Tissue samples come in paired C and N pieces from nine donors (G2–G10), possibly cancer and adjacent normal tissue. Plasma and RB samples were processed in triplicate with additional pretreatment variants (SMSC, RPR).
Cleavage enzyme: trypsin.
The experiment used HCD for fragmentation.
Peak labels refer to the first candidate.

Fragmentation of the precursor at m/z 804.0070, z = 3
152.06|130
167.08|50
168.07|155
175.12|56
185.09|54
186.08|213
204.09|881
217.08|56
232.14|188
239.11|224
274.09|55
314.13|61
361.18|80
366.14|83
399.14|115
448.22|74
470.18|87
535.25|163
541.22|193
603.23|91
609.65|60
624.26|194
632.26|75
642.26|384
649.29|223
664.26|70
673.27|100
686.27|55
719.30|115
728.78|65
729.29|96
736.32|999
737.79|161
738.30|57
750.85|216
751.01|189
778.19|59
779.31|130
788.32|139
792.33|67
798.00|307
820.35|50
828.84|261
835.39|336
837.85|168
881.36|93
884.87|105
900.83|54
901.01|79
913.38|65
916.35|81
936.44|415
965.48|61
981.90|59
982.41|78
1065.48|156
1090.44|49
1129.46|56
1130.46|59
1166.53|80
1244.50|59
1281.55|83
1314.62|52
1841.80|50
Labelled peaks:
175.12 → y1 +R
232.14 → y2 +G
361.18 → y3 +E
448.22 → y4 +S
535.25 → y5 +S
649.29 → y6 +N
736.32 → y7 +S
835.39 → y8 +V
936.44 → y9 +T
1065.48 → y10 +E
1166.53 → y11 +T
1281.55 → y12 +D
884.87 → y17²⁺
239.11 → b2 +TH
399.14 → b3 +C[+57.0215]
470.18 → b4 +A
541.22 → b5 +A
642.26 → b6 +T
913.38 → b9 +PSS
1129.46 → b11 +SE
673.27 → b13²⁺ +DT
737.79 → b14²⁺ +E
788.32 → b15²⁺ +T
837.85 → b16²⁺ +V
881.36 → b17²⁺ +S
981.90 → b19²⁺ +NS
632.26 → y6-NH3
719.30 → y7-NH3
624.26 → b6-H2O
982.41 → b10-H2O
664.26 → b13-H2O²⁺
728.78 → b14-H2O²⁺
779.31 → b15-H2O²⁺
828.84 → b16-H2O²⁺
798.00 → parent-H2O³⁺
167.08 → internal PS-H2O
185.09 → internal PS
217.08 → internal SE
603.23 → internal PSSSED
729.29 → b14-H2O²⁺ iso1
1130.46 → b11 iso1
Rank 1: THC[+57.0215]AATPSSSEDTETVSNSSEGR
Probability: 0.99
Intensity explained: 70% | Order not fixed by the main ion series: T1-H2, P7-S9, S10-E11